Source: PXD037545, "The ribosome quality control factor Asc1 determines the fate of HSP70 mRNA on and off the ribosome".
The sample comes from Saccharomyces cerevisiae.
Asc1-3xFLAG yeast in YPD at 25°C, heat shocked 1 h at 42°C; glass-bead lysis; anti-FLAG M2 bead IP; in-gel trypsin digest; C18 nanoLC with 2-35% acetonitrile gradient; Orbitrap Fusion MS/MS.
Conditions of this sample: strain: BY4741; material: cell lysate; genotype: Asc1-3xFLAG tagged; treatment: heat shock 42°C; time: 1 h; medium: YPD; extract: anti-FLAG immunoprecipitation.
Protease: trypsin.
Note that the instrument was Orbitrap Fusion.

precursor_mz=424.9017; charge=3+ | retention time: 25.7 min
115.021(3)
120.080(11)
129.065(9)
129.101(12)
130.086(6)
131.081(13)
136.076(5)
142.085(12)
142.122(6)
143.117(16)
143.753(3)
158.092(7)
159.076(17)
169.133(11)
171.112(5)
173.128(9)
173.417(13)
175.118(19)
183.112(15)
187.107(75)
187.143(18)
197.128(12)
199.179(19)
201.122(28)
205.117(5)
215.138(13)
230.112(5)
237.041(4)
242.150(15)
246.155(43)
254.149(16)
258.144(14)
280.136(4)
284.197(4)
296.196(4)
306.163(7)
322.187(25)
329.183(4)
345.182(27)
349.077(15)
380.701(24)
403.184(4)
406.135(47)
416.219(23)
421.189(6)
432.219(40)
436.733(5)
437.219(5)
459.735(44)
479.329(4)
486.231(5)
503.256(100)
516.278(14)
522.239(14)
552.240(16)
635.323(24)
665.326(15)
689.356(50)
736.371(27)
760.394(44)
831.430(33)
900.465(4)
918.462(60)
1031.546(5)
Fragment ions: 175.118 is y1 | 246.155 is y2 | 432.219 is y4 | 503.256 is y5 | 689.356 is y6 | 345.182 is y6^2 | 760.394 is y7 | 380.701 is y7^2 | 831.430 is y8 | 416.219 is y8^2 | 918.462 is y9 | 459.735 is y9^2 | 1031.546 is y10 | 516.278 is y10^2 | 129.065 is b2 | 242.150 is b3 | 158.092 is y1-NH3 | 486.231 is y5-NH3 | 131.081 is internal-SA-CO | 143.117 is internal-GI-CO | 159.076 is internal-SA | 171.112 is internal-GI | 173.128 is internal-IS-CO | 183.112 is internal-IS-H2O | 201.122 is internal-IS | 230.112 is internal-SAA | 258.144 is internal-AK[Carboxymethyl] | 284.197 is internal-GII | 329.183 is internal-AAK[Carboxymethyl]
First choice: AGIISAAK[Carboxymethyl]AGEAR, 75%